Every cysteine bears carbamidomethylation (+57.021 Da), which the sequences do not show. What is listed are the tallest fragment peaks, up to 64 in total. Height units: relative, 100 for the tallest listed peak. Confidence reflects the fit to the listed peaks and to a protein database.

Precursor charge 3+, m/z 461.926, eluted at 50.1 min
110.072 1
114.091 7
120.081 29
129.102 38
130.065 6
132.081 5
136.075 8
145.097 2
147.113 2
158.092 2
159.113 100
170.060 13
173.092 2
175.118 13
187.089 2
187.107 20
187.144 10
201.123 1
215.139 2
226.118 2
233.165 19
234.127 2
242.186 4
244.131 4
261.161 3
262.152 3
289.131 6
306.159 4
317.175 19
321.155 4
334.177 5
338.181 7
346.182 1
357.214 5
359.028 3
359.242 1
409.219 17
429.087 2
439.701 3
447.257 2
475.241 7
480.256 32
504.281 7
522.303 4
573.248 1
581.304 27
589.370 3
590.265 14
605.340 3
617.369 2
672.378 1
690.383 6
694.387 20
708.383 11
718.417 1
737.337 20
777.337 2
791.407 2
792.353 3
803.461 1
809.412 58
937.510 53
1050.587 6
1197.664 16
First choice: SVFLKDITAAYR - 99%
Calculated monoisotopic mass: 1382.7558 Da | Bond coverage: 10 of 11
Ion assignments: 120.08: immonium F | 136.08: immonium Y | 145.10: int TA-28 | 158.09: y1-17 | 159.11: a2 | 173.09: int TA | 175.12: y1 | 187.11: b2 | 187.14: int IT-28 | 215.14: int IT | 233.17: int FL-28 | 242.19: int LK | 244.13: int KD | 261.16: int FL | 321.16: y2-17 | 334.18: b3 | 338.18: y2 | 357.21: int LKD | 409.22: y3 | 447.26: b4 | 480.26: y4 | 504.28: int FLKD | 581.30: y5 | 672.38: b6-18 | 690.38: b6 | 694.39: y6 | 791.41: y7-18 | 803.46: b7 | 809.41: y7 | 937.51: y8 | 1050.59: y9 | 1197.66: y10

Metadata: Organism(s): Sordaria macrospora. Recorded for this sample: strain: R19027 (wild type); genotype: wild type; genome: PRJNA391581; material: mycelium; time: 7 days; medium: BMM liquid medium; method: trypsin digestion, pH 8. The sample was digested using trypsin.